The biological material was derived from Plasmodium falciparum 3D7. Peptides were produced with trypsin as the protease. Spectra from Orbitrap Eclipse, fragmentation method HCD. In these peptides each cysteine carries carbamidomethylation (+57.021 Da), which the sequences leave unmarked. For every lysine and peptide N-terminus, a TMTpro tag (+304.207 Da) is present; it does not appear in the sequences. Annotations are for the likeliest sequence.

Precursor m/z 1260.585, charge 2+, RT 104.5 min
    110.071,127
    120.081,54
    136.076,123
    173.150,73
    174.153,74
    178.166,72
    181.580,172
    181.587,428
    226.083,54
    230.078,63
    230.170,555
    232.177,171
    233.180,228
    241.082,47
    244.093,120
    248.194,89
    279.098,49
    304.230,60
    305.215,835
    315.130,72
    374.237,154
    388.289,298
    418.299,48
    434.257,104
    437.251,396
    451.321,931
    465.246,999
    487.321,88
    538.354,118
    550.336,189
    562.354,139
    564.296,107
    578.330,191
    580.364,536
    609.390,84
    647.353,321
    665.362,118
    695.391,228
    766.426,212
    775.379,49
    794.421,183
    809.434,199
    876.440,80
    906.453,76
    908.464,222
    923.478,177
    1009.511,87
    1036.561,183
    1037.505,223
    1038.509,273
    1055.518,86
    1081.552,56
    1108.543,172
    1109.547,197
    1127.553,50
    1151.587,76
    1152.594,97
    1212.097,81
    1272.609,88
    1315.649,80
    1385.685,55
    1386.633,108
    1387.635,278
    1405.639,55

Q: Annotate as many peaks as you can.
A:
- immonium F, 120.081
- immonium Y, 136.076
- internal NE-H2O, 226.083
- internal ND, 230.078
- internal NE, 244.093
- internal YD, 279.098
- tag ion, 305.215
- internal NEA, 315.130
- a1, 437.251
- y1, 451.321
- b1, 465.246
- a2, 550.336
- y2-H2O, 562.354
- b2, 578.330
- y2, 580.364
- b3-H3PO4, 647.353
- y3, 695.391
- b4-H3PO4, 794.421
- y4, 809.434
- y5-NH3, 906.453
- b5-H3PO4, 908.464
- y5, 923.478
- y6, 1036.561
- b6-H3PO4, 1037.505
- b6-H3PO4 M+1, 1038.509
- b7-H3PO4, 1108.543
- b7-H3PO4 M+1, 1109.547
- y7, 1151.587
- y7 M+1, 1152.594
- y9, 1385.685
- b9-H3PO4, 1386.633

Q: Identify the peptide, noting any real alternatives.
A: CIS[+79.9663]FNEAYDLNNDEK [99%]

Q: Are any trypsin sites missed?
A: No, none.